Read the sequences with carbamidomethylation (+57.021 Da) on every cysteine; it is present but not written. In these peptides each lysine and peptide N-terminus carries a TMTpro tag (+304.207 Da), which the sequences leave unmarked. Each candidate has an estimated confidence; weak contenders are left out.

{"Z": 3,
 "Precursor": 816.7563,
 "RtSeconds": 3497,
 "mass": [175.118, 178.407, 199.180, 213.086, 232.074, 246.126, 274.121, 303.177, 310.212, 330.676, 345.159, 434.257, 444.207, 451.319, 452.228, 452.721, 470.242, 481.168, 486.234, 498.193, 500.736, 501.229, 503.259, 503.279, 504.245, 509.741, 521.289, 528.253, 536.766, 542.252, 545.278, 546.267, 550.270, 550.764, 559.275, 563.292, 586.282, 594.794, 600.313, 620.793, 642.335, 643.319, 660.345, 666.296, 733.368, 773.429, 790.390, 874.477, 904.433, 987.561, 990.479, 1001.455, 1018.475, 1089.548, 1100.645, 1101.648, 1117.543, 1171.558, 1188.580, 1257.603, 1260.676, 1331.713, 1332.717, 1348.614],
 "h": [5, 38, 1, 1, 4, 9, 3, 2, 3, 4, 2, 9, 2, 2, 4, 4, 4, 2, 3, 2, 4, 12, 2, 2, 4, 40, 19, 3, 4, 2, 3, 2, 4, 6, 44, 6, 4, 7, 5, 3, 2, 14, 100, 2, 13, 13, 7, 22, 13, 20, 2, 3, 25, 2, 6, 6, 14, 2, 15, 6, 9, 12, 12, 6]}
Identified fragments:
| m/z | ion |
|---|---|
| 175.118 | y1 |
| 303.177 | y2 |
| 563.292 | y4 |
| 660.345 | y5 |
| 330.676 | y5^2 |
| 773.429 | y6 |
| 874.477 | y7 |
| 987.561 | y8 |
| 1100.645 | y9 |
| 1260.676 | y10 |
| 1331.713 | y11 |
| 434.257 | b1 |
| 521.289 | b2 |
| 733.368 | b4 |
| 790.390 | b5 |
| 904.433 | b6 |
| 1018.475 | b7 |
| 1117.543 | b8 |
| 1188.580 | b9 |
| 1348.614 | b10 |
| 545.278 | y4-H2O |
| 546.267 | y4-NH3 |
| 643.319 | y5-NH3 |
| 503.279 | b2-H2O |
| 1001.455 | b7-NH3 |
| 1171.558 | b9-NH3 |
| 990.479 | a7 |
| 1089.548 | a8 |
| 213.086 | internal PD |
| 232.074 | internal AC |
| 246.126 | internal CI-CO |
| 274.121 | internal CI |
| 345.159 | internal ACI |
| 486.234 | internal PPYQ |
| 498.193 | internal PDGNN |
| 1101.648 | y9 M+1 |
| 1332.717 | y11 M+1 |
Top candidate: ESPDGNNVACILTLPPYQR [confident, 99%]
Chemical formula: C100[13C]7H171N27[15N]2O34S
Precursor mass error: +1.3 ppm
Intensity explained: 65%
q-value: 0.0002
Protein match: Histone acetyltransferase KAT8 (KAT8, Q9H7Z6)
Position in protein: 307-325
Taxon: Homo sapiens
Observed mass: 2447.247 Da
Residues the ladder does not order: P3-D4, P16-Y17

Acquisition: Taxonomy: Homo sapiens. The protease here was trypsin. Measured on Orbitrap Fusion Lumos (HCD).